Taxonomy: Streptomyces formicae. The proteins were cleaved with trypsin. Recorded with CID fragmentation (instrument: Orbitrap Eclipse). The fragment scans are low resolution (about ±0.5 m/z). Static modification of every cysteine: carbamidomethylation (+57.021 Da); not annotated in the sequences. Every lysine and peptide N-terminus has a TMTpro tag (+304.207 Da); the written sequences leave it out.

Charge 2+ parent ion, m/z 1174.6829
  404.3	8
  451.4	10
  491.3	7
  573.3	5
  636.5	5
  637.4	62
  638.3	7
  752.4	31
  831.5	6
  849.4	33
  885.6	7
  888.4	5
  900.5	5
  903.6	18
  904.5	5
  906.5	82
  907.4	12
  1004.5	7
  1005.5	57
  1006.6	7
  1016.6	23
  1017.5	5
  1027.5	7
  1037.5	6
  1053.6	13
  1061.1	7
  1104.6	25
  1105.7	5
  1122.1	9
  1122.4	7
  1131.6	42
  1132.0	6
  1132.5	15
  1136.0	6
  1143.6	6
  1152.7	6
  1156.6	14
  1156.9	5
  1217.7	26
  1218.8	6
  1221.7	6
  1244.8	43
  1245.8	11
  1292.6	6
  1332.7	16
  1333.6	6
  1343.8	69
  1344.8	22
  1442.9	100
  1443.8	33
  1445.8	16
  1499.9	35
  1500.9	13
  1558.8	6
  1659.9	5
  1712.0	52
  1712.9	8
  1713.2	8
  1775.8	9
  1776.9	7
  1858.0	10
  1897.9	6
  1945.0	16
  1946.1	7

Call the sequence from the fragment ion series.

Neutral precursor mass: 2347.351 Da, from m/z 1174.6829 at charge 2+.

y-ion series, C-terminus onward, starting at 19.018 (water plus a proton):
y1 451.4: +432.4 = K(+304.21)
y? 637.4: +186.0 = a gap that may be W, or A + D, or E + G, or S + V (this step gives no order)
y? 752.4: +115.0 = D
y? 849.4: +97.0 = P
y? 906.5: +57.1 = G
y? 1005.5: +99.0 = V
y? 1104.6: +99.1 = V
y? 1217.7: +113.1 = L/I
y? 1332.7: +115.0 = D
y? 1445.8: +113.1 = L/I
y? 1558.8: +113.0 = L/I
y? 1659.9: +101.1 = T
y? 1858.0: +198.1 = a gap that may be P + T, or V + V (this step gives no order)
y? 1945.0: +87.0 = S
Spacing between the final y ion and MH+: 403.4 = V with the terminal +304.21

With a proton (1.007) as the starting point, the b ladder from the N-terminus reads:
b1 404.3: +403.3 = V with the terminal +304.21
b2 491.3: +87.0 = S
b? 903.6: +412.3 = an open gap
b? 1016.6: +113.0 = L/I
b? 1131.6: +115.0 = D
b? 1244.8: +113.2 = L/I
b? 1343.8: +99.0 = V
b? 1442.9: +99.1 = V
b? 1499.9: +57.0 = G
b? 1712.0: +212.1 = a gap that may be D + P, or L/I + V (this step gives no order)
b? 1897.9: +185.9 = a gap that may be W, or A + D, or E + G, or S + V (this step gives no order)
From the last b ion to the whole peptide (MH+, less water): 432.4 = K(+304.21)

The steps fix VS{198.1}TLLDLVVGPD{185.9}K, where a mass stands for residues that they leave open. Leu and Ile weigh the same, so both are written L.

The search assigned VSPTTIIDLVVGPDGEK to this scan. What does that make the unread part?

198.1 Da is PT, whose residues add up to 198.100.
185.9 Da is GE, whose residues add up to 186.064.
Its calculated mass is 2347.350 Da, and the precursor gives 2347.351.

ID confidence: 0.99
Peak assignments:
* 404.3 = b1
* 451.4 = y1
* 491.3 = b2
* 637.4 = y3
* 638.3 = y3 M+1
* 752.4 = y4
* 831.5 = y5-18
* 849.4 = y5
* 885.6 = b6-18
* 888.4 = y6-18
* 903.6 = b6
* 904.5 = b6 M+1
* 906.5 = y6
* 907.4 = y6 M+1
* 1005.5 = y7
* 1006.6 = y7 M+1
* 1016.6 = b7
* 1017.5 = b7 M+1
* 1104.6 = y8
* 1105.7 = y8 M+1
* 1131.6 = b8
* 1217.7 = y9
* 1218.8 = y9 M+1
* 1244.8 = b9
* 1245.8 = b9 M+1
* 1332.7 = y10
* 1333.6 = y10 M+1
* 1343.8 = b10
* 1344.8 = b10 M+1
* 1442.9 = b11
* 1443.8 = b11 M+1
* 1445.8 = y11
* 1499.9 = b12
* 1500.9 = b12 M+1
* 1558.8 = y12
* 1659.9 = y13
* 1712.0 = b14
* 1712.9 = b14 M+1
* 1858.0 = y15
* 1897.9 = b16
* 1945.0 = y16
* 1946.1 = y16 M+1